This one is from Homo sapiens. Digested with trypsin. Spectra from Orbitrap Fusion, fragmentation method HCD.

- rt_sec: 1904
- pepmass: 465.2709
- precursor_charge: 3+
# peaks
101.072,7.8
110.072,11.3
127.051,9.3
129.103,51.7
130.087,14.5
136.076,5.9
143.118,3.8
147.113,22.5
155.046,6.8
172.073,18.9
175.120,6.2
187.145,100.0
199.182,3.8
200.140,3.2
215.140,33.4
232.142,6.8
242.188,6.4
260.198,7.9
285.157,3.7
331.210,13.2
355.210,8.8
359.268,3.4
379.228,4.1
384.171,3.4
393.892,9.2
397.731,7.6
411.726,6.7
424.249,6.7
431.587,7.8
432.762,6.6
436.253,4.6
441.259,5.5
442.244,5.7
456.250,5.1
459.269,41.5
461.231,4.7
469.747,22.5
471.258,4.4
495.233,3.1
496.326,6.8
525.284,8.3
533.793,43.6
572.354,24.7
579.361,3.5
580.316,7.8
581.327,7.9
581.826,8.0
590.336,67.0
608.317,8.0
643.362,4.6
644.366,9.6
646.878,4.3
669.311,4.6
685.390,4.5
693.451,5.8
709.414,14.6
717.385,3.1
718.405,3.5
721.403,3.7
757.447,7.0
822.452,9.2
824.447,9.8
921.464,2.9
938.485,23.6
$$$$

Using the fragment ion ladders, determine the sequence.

The precursor appears at m/z 465.2709 with charge 3+; its neutral mass is 1392.791 Da.

The y ions, taken from the C-terminus, build up from water plus a proton (19.018):
y1 175.120: +156.102 = R
y2 232.142: +57.022 = G
y3 331.210: +99.068 = V
y4 459.269: +128.059 = Q
y5 572.354: +113.085 = L/I
y6 709.414: +137.060 = H
y7 824.447: +115.033 = D
y8 938.485: +114.038 = N
MH+ minus the last y ion: 455.31 = a gap (residues unknown)

Start at 1.007 (a proton) and follow the b series from the N-terminus:
b2 215.140: +214.133 = a gap that could be L/I + T
b? 685.390: +470.250 = a gap (residues unknown)
b? 822.452: +137.062 = H

Given the precursor mass, the b ion at 215.140 and the y ion at 938.485 break bonds that are 241.18 apart: a gap that could be K + L/I

Partial sequence: <gap 214.133><gap 241.18>NDHLQVGR. Each L may be isoleucine.

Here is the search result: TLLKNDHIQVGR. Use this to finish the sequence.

Gap 214.133 -> TL (214.132)
Gap 241.18 -> LK (241.179)
Its calculated mass is 1392.784 Da, and the precursor gives 1392.791.

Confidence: confident
Identified fragments:
m/z 101.07: imm. Q
m/z 110.07: imm. H
m/z 175.12: y1
m/z 187.15: a2
m/z 215.14: b2
m/z 232.14: y2
m/z 242.19: int LK
m/z 331.21: y3
m/z 355.21: y6^2
m/z 393.89: y10^3
m/z 411.73: b7^2
m/z 431.59: y11^3
m/z 441.26: y4-H2O
m/z 442.24: y4-NH3
m/z 459.27: y4
m/z 461.23: y8-NH3^2
m/z 469.75: y8^2
m/z 471.26: int LKND
m/z 495.23: int KNDH
m/z 525.28: y9-NH3^2
m/z 533.79: y9^2
m/z 572.35: y5
m/z 581.33: y10-H2O^2
m/z 581.83: y10-H2O^2 iso1
m/z 590.34: y10^2
m/z 646.88: y11^2
m/z 685.39: b6
m/z 709.41: y6
m/z 822.45: b7
m/z 824.45: y7
m/z 921.46: y8-NH3
m/z 938.49: y8
Probable co-eluting peptide: GNLM[Oxidation]HVLK, 2+, precursor 464.26. Ions: y1 147.11, b2 172.07, y2 260.20, b3 285.16, y3 359.27, y4 496.33, y5 643.36